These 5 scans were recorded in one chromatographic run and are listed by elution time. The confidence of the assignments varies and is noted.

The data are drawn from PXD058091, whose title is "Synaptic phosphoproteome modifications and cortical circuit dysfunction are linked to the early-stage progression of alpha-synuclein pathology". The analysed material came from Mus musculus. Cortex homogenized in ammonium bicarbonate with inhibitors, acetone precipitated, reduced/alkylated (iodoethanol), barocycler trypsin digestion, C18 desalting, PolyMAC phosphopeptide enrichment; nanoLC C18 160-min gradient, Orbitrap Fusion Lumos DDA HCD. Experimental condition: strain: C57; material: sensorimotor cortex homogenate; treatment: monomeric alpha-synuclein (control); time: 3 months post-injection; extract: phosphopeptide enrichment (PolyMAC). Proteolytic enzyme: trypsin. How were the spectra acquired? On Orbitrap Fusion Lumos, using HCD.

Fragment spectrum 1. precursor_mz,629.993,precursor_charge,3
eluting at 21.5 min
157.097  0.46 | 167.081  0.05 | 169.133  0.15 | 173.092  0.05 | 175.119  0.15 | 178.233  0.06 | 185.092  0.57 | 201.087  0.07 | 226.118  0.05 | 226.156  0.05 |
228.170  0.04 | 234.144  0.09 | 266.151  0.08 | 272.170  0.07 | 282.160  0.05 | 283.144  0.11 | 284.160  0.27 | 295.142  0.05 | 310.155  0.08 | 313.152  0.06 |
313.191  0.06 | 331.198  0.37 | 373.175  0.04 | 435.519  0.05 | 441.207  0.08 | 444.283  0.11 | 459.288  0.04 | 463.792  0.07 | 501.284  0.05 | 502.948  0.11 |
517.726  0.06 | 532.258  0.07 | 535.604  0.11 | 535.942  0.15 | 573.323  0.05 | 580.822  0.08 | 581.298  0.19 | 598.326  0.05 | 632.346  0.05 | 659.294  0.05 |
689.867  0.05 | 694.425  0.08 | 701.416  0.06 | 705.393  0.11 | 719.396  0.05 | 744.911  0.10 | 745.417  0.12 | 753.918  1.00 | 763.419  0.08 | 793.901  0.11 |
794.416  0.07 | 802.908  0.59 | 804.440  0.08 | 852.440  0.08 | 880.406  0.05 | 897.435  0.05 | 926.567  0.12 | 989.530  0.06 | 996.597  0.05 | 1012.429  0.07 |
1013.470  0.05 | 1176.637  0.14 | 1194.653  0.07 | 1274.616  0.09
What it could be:
1. SPVPSQQAS(ph)PKKELPSK	98%
Calculated monoisotopic mass: 1886.9503 Da | Bond coverage: 8 of 16 | Species: Mus musculus | Measured neutral mass: 1886.957 Da
Peaks accounted for:
157.097  0.46 "a(2)" | 167.081  0.05 "b(2)-H2O" | 169.133  0.15 "unassigned" | 173.092  0.05 "unassigned" | 175.119  0.15 "unassigned" | 178.233  0.06 "unassigned" | 185.092  0.57 "b(2)" | 201.087  0.07 "unassigned" | 226.118  0.05 "unassigned" | 226.156  0.05 "internal PK" |
228.170  0.04 "unassigned" | 234.144  0.09 "y(2)" | 266.151  0.08 "b(3)-H2O" | 272.170  0.07 "unassigned" | 282.160  0.05 "unassigned" | 283.144  0.11 "unassigned" | 284.160  0.27 "b(3)" | 295.142  0.05 "internal PSQ-H2O" | 310.155  0.08 "unassigned" | 313.152  0.06 "internal PSQ" |
313.191  0.06 "y(3)-H2O" | 331.198  0.37 "y(3)" | 373.175  0.04 "unassigned" | 435.519  0.05 "unassigned" | 441.207  0.08 "internal PSQQ" | 444.283  0.11 "y(4)" | 459.288  0.04 "unassigned" | 463.792  0.07 "y(8)++" | 501.284  0.05 "unassigned" | 502.948  0.11 "unassigned" |
517.726  0.06 "unassigned" | 532.258  0.07 "unassigned" | 535.604  0.11 "y(14)+++" | 535.942  0.15 "y(14)+++ 13C" | 573.323  0.05 "y(5)" | 580.822  0.08 "unassigned" | 581.298  0.19 "unassigned" | 598.326  0.05 "unassigned" | 632.346  0.05 "unassigned" | 659.294  0.05 "unassigned" |
689.867  0.05 "unassigned" | 694.425  0.08 "unassigned" | 701.416  0.06 "y(6)" | 705.393  0.11 "y(13)-H3PO4++" | 719.396  0.05 "unassigned" | 744.911  0.10 "unassigned" | 745.417  0.12 "unassigned" | 753.918  1.00 "y(14)-H3PO4++" | 763.419  0.08 "unassigned" | 793.901  0.11 "y(14)-H2O++" |
794.416  0.07 "unassigned" | 802.908  0.59 "y(14)++" | 804.440  0.08 "unassigned" | 852.440  0.08 "y(15)++" | 880.406  0.05 "unassigned" | 897.435  0.05 "unassigned" | 926.567  0.12 "y(8)" | 989.530  0.06 "unassigned" | 996.597  0.05 "unassigned" | 1012.429  0.07 "unassigned" |
1013.470  0.05 "unassigned" | 1176.637  0.14 "unassigned" | 1194.653  0.07 "unassigned" | 1274.616  0.09 "unassigned"

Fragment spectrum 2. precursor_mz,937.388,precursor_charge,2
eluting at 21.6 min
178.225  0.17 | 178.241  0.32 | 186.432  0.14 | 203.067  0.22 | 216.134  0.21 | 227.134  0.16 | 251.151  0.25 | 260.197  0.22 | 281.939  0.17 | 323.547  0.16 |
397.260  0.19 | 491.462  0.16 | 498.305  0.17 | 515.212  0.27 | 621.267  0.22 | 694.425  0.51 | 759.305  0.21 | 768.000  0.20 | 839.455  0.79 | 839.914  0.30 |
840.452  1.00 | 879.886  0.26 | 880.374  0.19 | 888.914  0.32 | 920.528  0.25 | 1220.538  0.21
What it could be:
1. SDDS(ph)KSSS(ph)PEPVTHLK	30%
2. SDDSKSS(ph)S(ph)PEPVTHLK	15%
3. SDDSKS(ph)SS(ph)PEPVTHLK	15%
4. SDDS(ph)KS(ph)SSPEPVTHLK	10%
The site of the modification is ambiguous.
Measured neutral mass: 1872.761 Da
Peaks accounted for for the leading candidate:
178.225  0.17 "unassigned" | 178.241  0.32 "unassigned" | 186.432  0.14 "unassigned" | 203.067  0.22 "b(2)" | 216.134  0.21 "unassigned" | 227.134  0.16 "unassigned" | 251.151  0.25 "unassigned" | 260.197  0.22 "y(2)" | 281.939  0.17 "unassigned" | 323.547  0.16 "unassigned" |
397.260  0.19 "y(3)" | 491.462  0.16 "unassigned" | 498.305  0.17 "y(4)" | 515.212  0.27 "b(5)-H3PO4" | 621.267  0.22 "unassigned" | 694.425  0.51 "y(6)" | 759.305  0.21 "unassigned" | 768.000  0.20 "unassigned" | 839.455  0.79 "unassigned" | 839.914  0.30 "unassigned" |
840.452  1.00 "unassigned" | 879.886  0.26 "unassigned" | 880.374  0.19 "unassigned" | 888.914  0.32 "unassigned" | 920.528  0.25 "y(8)" | 1220.538  0.21 "unassigned"

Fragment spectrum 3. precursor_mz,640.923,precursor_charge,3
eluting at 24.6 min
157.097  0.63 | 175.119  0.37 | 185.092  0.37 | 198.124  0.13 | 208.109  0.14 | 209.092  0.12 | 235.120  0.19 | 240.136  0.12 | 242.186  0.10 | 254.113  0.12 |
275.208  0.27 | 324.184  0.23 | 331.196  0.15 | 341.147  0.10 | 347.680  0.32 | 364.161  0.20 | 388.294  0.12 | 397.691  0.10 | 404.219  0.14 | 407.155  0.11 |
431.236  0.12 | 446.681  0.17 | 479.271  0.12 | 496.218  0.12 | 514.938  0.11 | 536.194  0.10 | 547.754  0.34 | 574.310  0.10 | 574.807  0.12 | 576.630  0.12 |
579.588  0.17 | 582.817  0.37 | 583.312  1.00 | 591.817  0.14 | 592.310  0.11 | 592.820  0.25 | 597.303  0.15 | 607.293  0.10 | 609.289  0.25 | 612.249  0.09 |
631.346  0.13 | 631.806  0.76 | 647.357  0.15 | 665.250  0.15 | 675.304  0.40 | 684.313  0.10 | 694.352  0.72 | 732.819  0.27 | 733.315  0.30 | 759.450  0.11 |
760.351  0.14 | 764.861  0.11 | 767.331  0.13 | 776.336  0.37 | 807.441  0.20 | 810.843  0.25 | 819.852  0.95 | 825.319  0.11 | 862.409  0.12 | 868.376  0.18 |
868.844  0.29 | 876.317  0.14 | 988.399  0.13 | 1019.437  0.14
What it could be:
1. SPSSDS(ph)WTC(cam)ADASTGRR	98%
Calculated monoisotopic mass: 1919.7469 Da | Bond coverage: 5 of 16 | Species: Mus musculus | Measured neutral mass: 1919.747 Da
Peaks accounted for:
157.097  0.63 "a(2)" | 175.119  0.37 "y(1)" | 185.092  0.37 "b(2)" | 198.124  0.13 "unassigned" | 208.109  0.14 "unassigned" | 209.092  0.12 "unassigned" | 235.120  0.19 "unassigned" | 240.136  0.12 "unassigned" | 242.186  0.10 "unassigned" | 254.113  0.12 "b(3)-H2O" |
275.208  0.27 "unassigned" | 324.184  0.23 "y(6)++" | 331.196  0.15 "unassigned" | 341.147  0.10 "b(4)-H2O" | 347.680  0.32 "unassigned" | 364.161  0.20 "unassigned" | 388.294  0.12 "unassigned" | 397.691  0.10 "unassigned" | 404.219  0.14 "unassigned" | 407.155  0.11 "unassigned" |
431.236  0.12 "unassigned" | 446.681  0.17 "unassigned" | 479.271  0.12 "unassigned" | 496.218  0.12 "unassigned" | 514.938  0.11 "unassigned" | 536.194  0.10 "unassigned" | 547.754  0.34 "y(10)++" | 574.310  0.10 "unassigned" | 574.807  0.12 "unassigned" | 576.630  0.12 "unassigned" |
579.588  0.17 "unassigned" | 582.817  0.37 "unassigned" | 583.312  1.00 "unassigned" | 591.817  0.14 "unassigned" | 592.310  0.11 "unassigned" | 592.820  0.25 "unassigned" | 597.303  0.15 "unassigned" | 607.293  0.10 "unassigned" | 609.289  0.25 "unassigned" | 612.249  0.09 "unassigned" |
631.346  0.13 "unassigned" | 631.806  0.76 "unassigned" | 647.357  0.15 "y(6)" | 665.250  0.15 "unassigned" | 675.304  0.40 "y(12)-H3PO4++" | 684.313  0.10 "unassigned" | 694.352  0.72 "unassigned" | 732.819  0.27 "y(13)-H3PO4++" | 733.315  0.30 "y(13)-H3PO4++ 13C" | 759.450  0.11 "unassigned" |
760.351  0.14 "unassigned" | 764.861  0.11 "unassigned" | 767.331  0.13 "unassigned" | 776.336  0.37 "y(14)-H3PO4++" | 807.441  0.20 "unassigned" | 810.843  0.25 "unassigned" | 819.852  0.95 "y(15)-H3PO4++" | 825.319  0.11 "y(14)++" | 862.409  0.12 "unassigned" | 868.376  0.18 "y(16)-H3PO4++" |
868.844  0.29 "y(15)++" | 876.317  0.14 "unassigned" | 988.399  0.13 "unassigned" | 1019.437  0.14 "unassigned"

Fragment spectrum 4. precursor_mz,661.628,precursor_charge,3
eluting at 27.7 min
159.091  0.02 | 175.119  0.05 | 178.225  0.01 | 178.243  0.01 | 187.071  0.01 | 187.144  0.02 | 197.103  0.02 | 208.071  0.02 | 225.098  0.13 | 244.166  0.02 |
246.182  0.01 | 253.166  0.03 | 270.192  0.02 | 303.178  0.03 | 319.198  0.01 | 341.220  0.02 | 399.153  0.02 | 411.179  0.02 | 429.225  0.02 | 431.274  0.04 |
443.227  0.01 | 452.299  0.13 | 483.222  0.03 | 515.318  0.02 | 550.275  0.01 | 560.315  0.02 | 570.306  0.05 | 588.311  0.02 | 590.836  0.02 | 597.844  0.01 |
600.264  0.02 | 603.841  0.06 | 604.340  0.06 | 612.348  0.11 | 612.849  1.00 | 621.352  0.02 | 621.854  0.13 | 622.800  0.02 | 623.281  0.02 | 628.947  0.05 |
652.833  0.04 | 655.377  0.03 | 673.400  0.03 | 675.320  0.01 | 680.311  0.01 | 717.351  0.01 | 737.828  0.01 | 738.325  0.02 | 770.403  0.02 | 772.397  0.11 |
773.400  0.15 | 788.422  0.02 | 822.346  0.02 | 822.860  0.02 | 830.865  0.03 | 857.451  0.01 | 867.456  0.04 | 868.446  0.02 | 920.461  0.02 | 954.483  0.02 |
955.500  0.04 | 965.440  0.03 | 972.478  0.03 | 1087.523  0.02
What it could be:
1. KSHSS(ph)PSLNPDAS(ph)PVTAK	40%
2. KSHS(ph)SPSLNPDAS(ph)PVTAK	15%
3. KS(ph)HSSPSLNPDAS(ph)PVTAK	15%
4. KSHSSPS(ph)LNPDAS(ph)PVTAK	10%
The site of the modification is ambiguous.
Species: Mus musculus | Measured neutral mass: 1981.862 Da
Peaks accounted for for the leading candidate:
159.091  0.02 "unassigned" | 175.119  0.05 "unassigned" | 178.225  0.01 "unassigned" | 178.243  0.01 "unassigned" | 187.071  0.01 "unassigned" | 187.144  0.02 "unassigned" | 197.103  0.02 "unassigned" | 208.071  0.02 "unassigned" | 225.098  0.13 "unassigned" | 244.166  0.02 "unassigned" |
246.182  0.01 "unassigned" | 253.166  0.03 "unassigned" | 270.192  0.02 "unassigned" | 303.178  0.03 "unassigned" | 319.198  0.01 "y(3)" | 341.220  0.02 "unassigned" | 399.153  0.02 "unassigned" | 411.179  0.02 "unassigned" | 429.225  0.02 "unassigned" | 431.274  0.04 "unassigned" |
443.227  0.01 "unassigned" | 452.299  0.13 "unassigned" | 483.222  0.03 "y(9)++" | 515.318  0.02 "y(5)" | 550.275  0.01 "unassigned" | 560.315  0.02 "unassigned" | 570.306  0.05 "unassigned" | 588.311  0.02 "unassigned" | 590.836  0.02 "unassigned" | 597.844  0.01 "unassigned" |
600.264  0.02 "unassigned" | 603.841  0.06 "unassigned" | 604.340  0.06 "unassigned" | 612.348  0.11 "unassigned" | 612.849  1.00 "unassigned" | 621.352  0.02 "unassigned" | 621.854  0.13 "unassigned" | 622.800  0.02 "unassigned" | 623.281  0.02 "unassigned" | 628.947  0.05 "unassigned" |
652.833  0.04 "unassigned" | 655.377  0.03 "y(7)-H3PO4" | 673.400  0.03 "unassigned" | 675.320  0.01 "unassigned" | 680.311  0.01 "y(13)-NH3++" | 717.351  0.01 "unassigned" | 737.828  0.01 "unassigned" | 738.325  0.02 "unassigned" | 770.403  0.02 "y(8)-H3PO4" | 772.397  0.11 "unassigned" |
773.400  0.15 "unassigned" | 788.422  0.02 "unassigned" | 822.346  0.02 "unassigned" | 822.860  0.02 "unassigned" | 830.865  0.03 "unassigned" | 857.451  0.01 "unassigned" | 867.456  0.04 "y(9)-H3PO4" | 868.446  0.02 "unassigned" | 920.461  0.02 "b(9)-H3PO4" | 954.483  0.02 "unassigned" |
955.500  0.04 "unassigned" | 965.440  0.03 "y(9)" | 972.478  0.03 "unassigned" | 1087.523  0.02 "unassigned"

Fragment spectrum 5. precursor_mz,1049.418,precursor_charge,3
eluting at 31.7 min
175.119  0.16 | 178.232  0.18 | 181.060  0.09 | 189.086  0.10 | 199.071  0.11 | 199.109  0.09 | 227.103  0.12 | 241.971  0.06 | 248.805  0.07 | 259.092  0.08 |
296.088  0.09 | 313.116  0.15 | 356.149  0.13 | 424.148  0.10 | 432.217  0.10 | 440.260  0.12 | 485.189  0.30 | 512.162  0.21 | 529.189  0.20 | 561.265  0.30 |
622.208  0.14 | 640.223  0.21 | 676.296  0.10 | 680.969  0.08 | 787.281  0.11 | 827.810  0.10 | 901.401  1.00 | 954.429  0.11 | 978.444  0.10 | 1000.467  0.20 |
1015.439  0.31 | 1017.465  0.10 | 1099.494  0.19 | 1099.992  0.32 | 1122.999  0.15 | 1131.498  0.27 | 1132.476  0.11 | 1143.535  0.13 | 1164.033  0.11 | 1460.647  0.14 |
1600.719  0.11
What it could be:
1. ES(ph)ESDQEPEEEIGM(ox)TSEKNPQDEQER	55%
2. ESES(ph)DQEPEEEIGM(ox)TSEKNPQDEQER	35%
The site of the modification is ambiguous.
Species: Mus musculus | Measured neutral mass: 3145.232 Da
Peaks accounted for for the leading candidate:
175.119  0.16 "y(1)" | 178.232  0.18 "unassigned" | 181.060  0.09 "unassigned" | 189.086  0.10 "internal TS" | 199.071  0.11 "b(2)-H3PO4" | 199.109  0.09 "internal EP-CO" | 227.103  0.12 "internal EP" | 241.971  0.06 "unassigned" | 248.805  0.07 "unassigned" | 259.092  0.08 "internal EE" |
296.088  0.09 "unassigned" | 313.116  0.15 "unassigned" | 356.149  0.13 "unassigned" | 424.148  0.10 "unassigned" | 432.217  0.10 "y(3)" | 440.260  0.12 "unassigned" | 485.189  0.30 "internal EPEE" | 512.162  0.21 "unassigned" | 529.189  0.20 "unassigned" | 561.265  0.30 "y(4)" |
622.208  0.14 "unassigned" | 640.223  0.21 "unassigned" | 676.296  0.10 "y(5)" | 680.969  0.08 "unassigned" | 787.281  0.11 "b(7)-H3PO4" | 827.810  0.10 "unassigned" | 901.401  1.00 "y(7)" | 954.429  0.11 "unassigned" | 978.444  0.10 "unassigned" | 1000.467  0.20 "unassigned" |
1015.439  0.31 "y(8)" | 1017.465  0.10 "unassigned" | 1099.494  0.19 "y(19)-CH4SO++" | 1099.992  0.32 "y(19)-CH4SO++ 13C" | 1122.999  0.15 "y(19)-NH3++" | 1131.498  0.27 "y(19)++" | 1132.476  0.11 "unassigned" | 1143.535  0.13 "y(9)" | 1164.033  0.11 "unassigned" | 1460.647  0.14 "y(12)" |
1600.719  0.11 "y(14)-CH4SO"